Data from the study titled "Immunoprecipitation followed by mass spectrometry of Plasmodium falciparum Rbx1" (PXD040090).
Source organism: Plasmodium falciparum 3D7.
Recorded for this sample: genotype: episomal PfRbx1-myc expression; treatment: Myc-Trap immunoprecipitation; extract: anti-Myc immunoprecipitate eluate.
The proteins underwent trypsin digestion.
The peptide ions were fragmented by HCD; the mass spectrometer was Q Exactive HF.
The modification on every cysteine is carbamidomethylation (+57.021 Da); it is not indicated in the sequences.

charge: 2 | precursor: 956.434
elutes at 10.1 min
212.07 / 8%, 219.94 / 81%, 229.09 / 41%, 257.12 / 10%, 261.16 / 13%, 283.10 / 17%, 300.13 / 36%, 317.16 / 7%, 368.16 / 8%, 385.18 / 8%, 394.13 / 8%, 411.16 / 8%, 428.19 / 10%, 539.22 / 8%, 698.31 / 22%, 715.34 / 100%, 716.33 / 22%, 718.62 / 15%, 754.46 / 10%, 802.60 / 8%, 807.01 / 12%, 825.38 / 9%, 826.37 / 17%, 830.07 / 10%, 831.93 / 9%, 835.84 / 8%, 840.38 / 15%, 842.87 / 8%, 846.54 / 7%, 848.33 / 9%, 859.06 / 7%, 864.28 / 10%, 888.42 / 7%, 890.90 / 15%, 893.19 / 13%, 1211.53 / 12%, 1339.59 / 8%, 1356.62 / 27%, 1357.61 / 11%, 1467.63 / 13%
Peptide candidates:
* NNAQQGAQQEQPNNENK: high
Modified residues: none
Molecular formula: C74H118N28O32
Calculated monoisotopic mass: 1910.8467 Da
Backbone bonds with an ion: 6 of 16
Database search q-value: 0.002
Species: Plasmodium falciparum
Ion assignments: 715.34 [y6]; 229.09 [b2]; 300.13 [b3]; 1356.62 [y12]; 698.31 [y6-17]; 826.37 [y7-17]; 283.10 [b3-17]; 890.90 [y16-17^2]; 1467.63 [y13-17]; 261.16 [y2]; 1211.53 [y10-17]; 257.12 [QQ internal]; 428.19 [b4]; 825.38 [y7-18]; 212.07 [b2-17]; 411.16 [b4-17]; 1339.59 [y12-17]; 385.18 [AQQG internal]; 539.22 [b5-17]